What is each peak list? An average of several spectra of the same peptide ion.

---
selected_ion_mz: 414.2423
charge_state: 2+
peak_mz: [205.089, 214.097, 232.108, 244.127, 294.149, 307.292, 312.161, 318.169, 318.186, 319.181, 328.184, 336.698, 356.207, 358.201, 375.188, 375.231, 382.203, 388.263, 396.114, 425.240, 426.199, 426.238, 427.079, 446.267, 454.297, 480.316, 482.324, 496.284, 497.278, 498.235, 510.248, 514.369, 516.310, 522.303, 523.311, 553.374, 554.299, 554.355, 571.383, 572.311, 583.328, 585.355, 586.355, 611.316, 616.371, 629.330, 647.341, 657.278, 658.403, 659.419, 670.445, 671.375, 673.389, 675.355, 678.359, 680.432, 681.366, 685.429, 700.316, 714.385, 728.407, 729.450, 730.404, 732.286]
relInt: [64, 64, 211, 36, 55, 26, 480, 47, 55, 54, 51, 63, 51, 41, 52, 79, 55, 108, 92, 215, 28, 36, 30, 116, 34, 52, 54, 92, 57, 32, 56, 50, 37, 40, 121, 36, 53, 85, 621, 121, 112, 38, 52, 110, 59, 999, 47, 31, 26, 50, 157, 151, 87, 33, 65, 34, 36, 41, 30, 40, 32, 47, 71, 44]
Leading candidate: VVGFIVGH
Confidence in the match: 0.99
Molecular formula: C40H62N10O9; Theoretical neutral mass: 826.4701 Da; Matched intensity: 33%
Ions assigned:
y_3-H2O: 294.149
y_3: 312.161
y_4: 425.240
y_4 iso1: 426.238
b_5: 516.310
y_5: 572.311
y_6: 629.330
y_7: 728.407

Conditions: Sample organism: Zea mays. Fragmented using CID.